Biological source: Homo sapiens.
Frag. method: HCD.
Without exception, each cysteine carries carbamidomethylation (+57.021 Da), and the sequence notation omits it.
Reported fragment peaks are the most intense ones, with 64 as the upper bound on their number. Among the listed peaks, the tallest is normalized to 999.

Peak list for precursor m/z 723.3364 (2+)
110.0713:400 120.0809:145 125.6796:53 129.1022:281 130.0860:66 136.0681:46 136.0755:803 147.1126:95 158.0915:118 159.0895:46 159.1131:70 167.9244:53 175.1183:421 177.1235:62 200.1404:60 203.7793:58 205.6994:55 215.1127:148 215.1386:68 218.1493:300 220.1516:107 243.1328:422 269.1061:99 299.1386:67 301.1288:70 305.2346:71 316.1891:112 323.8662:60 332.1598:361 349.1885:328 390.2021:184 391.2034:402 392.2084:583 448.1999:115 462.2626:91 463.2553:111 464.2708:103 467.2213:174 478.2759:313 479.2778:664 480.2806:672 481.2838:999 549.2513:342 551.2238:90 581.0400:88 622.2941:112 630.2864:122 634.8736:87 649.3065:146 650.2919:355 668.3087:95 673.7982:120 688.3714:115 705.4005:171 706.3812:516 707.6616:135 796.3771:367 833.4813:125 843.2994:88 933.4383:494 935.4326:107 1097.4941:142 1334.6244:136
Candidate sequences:
1. VSYYHFYHMAK (99%)
Modifications: none | Theoretical neutral mass: 1444.6598 Da | Error: -1.1 ppm | Intensity explained: 41%
Marked peaks:
ion	m/z
immonium H	110.07
immonium F	120.08
y1-H2O	129.10
y1-NH3	130.09
immonium Y	136.08
y1	147.11
a2	159.11
y2-H2O	200.14
y2	218.15
b3-H2O	332.16
y3	349.19
internal-YHF	448.20
y7²⁺	467.22
b8²⁺	549.25
internal-SYYH	551.22
a5	622.29
y9²⁺	630.29
y5	649.31
b5	650.29
y10²⁺	673.80
y6	796.38
y7	933.44
b8	1097.49